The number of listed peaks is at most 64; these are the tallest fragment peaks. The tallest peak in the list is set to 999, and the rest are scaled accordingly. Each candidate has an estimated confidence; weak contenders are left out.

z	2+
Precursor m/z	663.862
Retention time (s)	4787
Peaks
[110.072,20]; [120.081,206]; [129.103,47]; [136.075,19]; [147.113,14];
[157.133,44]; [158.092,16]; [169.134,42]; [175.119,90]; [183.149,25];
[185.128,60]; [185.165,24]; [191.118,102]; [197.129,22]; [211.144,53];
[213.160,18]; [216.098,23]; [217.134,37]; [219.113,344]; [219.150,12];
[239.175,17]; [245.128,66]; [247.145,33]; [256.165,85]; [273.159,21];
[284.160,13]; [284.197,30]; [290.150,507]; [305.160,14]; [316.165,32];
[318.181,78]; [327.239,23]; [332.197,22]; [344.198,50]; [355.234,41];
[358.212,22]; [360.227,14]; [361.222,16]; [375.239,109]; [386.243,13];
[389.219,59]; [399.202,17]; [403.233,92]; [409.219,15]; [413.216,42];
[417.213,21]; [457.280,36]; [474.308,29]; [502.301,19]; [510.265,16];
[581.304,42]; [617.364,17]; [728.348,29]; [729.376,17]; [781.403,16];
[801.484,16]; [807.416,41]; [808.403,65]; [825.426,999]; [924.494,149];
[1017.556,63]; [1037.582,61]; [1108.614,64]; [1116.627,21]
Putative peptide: FAALVPFATSFR 0.99
Calculated mass: 1325.7132 Da
Share of listed intensity explained: 83%
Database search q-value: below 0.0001
Protein's organism: Dreissena polymorpha
Order taken from the database: F1-A2, P6-F7, S10-F11
Fragment ions:
F immonium 120.081
internal AL-CO 157.133
y(1)-NH3 158.092
internal VP-CO 169.134
y(1) 175.119
internal AL 185.128
internal LV-CO 185.165
a(2) 191.118
internal VP 197.129
internal LV 213.160
internal PF-CO 217.134
b(2) 219.113
internal PF 245.128
internal AAL 256.165
internal ALV 284.197
b(3) 290.150
y(2)-NH3 305.160
internal PFA 316.165
internal VPF 344.198
internal AALV 355.234
a(4) 375.239
b(4) 403.233
y(3) 409.219
y(7)++ 413.216
internal PFAT 417.213
internal LVPF 457.280
a(5) 474.308
b(5) 502.301
y(4) 510.265
y(5) 581.304
y(7)-H2O 807.416
y(7)-NH3 808.403
y(7) 825.426
y(8) 924.494
y(9) 1037.582
y(10) 1108.614

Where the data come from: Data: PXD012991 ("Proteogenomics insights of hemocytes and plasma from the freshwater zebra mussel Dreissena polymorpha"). The sample was taken from Dreissena polymorpha. Enzyme used for proteolysis: trypsin. Instrument | Q Exactive.